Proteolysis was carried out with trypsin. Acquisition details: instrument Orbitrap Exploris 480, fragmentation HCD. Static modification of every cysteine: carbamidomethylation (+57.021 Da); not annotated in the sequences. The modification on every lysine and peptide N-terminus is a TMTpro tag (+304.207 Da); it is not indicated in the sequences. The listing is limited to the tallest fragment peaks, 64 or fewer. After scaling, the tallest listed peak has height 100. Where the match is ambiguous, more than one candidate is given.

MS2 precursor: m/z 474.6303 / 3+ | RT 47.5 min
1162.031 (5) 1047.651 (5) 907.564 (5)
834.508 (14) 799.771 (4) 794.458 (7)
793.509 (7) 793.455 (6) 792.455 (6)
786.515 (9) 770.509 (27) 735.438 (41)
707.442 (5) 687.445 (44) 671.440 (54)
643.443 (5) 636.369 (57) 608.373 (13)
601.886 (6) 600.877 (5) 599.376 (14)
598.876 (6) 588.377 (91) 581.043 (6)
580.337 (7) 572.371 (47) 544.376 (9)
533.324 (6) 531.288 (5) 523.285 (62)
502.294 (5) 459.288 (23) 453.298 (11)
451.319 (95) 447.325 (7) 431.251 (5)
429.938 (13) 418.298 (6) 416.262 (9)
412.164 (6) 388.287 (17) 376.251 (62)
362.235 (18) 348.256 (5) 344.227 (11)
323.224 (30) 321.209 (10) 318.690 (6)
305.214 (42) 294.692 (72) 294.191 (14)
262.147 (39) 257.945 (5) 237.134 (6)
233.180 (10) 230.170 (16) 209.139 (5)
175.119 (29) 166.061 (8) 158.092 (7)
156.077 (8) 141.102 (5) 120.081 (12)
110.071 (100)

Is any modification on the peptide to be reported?
Yes, the peptide has oxidation on M2.

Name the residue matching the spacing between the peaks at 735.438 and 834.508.
Peak-to-peak difference 99.070; matches valine (V), residue mass 99.068.

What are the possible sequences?
AM(+15.99)LVVHK
Certainty: confident, 99%
Next best: -

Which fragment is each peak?
immonium H at 110.07 | y1 at 451.32 | y2 at 588.38 | y2²⁺ at 294.69 | b2 at 523.29 | b1 at 376.25 | b3 at 636.37 | b4-CH4SO at 671.44 | b3-CH4SO at 572.37 | y3 at 687.45 | cleaved tag at 305.21 | b4 at 735.44 | b5-CH4SO at 770.51 | b2-CH4SO at 459.29 | b5 at 834.51 | a3 at 608.37 | y3²⁺ at 344.23 | parent-CH4SO³⁺ at 453.30 | y4 at 786.52 | int(VH) at 237.13 | a1 at 348.26 | b6-CH4SO at 907.56 | int(VH-CO) at 209.14 | a4 at 707.44

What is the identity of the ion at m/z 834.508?
m/z 834.508 represents b5, namely the first 5 residues (AMLVV), charge 1+.

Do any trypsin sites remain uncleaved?
None present.

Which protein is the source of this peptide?
UDP-GlcNAc:betaGal beta-1,3-N-acetylglucosaminyltransferase 7 (B3GNT7, Q8NFL0), residues 369 to 375.